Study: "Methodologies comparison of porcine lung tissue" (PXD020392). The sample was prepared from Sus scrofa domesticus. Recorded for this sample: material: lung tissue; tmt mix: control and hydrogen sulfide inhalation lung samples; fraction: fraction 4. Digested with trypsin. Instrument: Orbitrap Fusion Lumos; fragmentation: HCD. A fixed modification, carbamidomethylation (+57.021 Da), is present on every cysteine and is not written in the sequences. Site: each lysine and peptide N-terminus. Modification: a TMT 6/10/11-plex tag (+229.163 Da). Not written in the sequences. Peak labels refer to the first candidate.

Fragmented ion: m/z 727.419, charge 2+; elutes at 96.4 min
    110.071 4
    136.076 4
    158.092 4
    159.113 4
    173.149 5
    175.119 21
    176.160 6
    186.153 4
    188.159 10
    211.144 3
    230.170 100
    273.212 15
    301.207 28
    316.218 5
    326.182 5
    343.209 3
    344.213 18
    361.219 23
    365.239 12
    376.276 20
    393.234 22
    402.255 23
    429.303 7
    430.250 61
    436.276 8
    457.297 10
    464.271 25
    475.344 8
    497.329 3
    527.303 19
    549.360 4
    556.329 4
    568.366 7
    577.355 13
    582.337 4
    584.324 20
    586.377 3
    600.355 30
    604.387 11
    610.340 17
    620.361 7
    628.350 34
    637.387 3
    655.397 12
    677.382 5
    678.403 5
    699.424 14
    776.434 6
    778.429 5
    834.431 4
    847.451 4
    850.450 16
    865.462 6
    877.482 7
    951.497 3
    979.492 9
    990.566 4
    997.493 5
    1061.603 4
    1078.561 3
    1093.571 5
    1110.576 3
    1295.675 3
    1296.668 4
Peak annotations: 376.276 y1 +K, 475.344 y2 +V, 604.387 y3 +E, 776.434 y5 +GD, 877.482 y6 +T, 990.566 y7 +L, 1061.603 y8 +A, 393.234 b1 +Y, 464.271 b2 +A, 577.355 b3 +L, 678.403 b4 +T, 850.450 b6 +GD, 979.492 b7 +E, 1078.561 b8 +V, 586.377 y3-18, 365.239 a1, 436.276 a2, 549.360 a3, 951.497 a7, 136.076 immonium Y, 230.170 intact tag
Best match: YALTGDEVK
Posterior probability: 0.99
Alternatives: none
Modified residues: only the fixed ones | Monoisotopic mass: 1452.8230 Da | Share of listed intensity explained: 38% | Measured neutral mass: 1452.823 Da | Stretches of unproven order: G5-D6
Probable co-eluting peptide: NLYGTSIDSVR (2+), giving 175.119 y1, 361.219 y3, 457.297 b2, 620.361 b3, 677.382 b4, 778.429 b5, 834.431 y8, 865.462 b6, 997.493 y9, 1093.571 b8, 1110.576 y10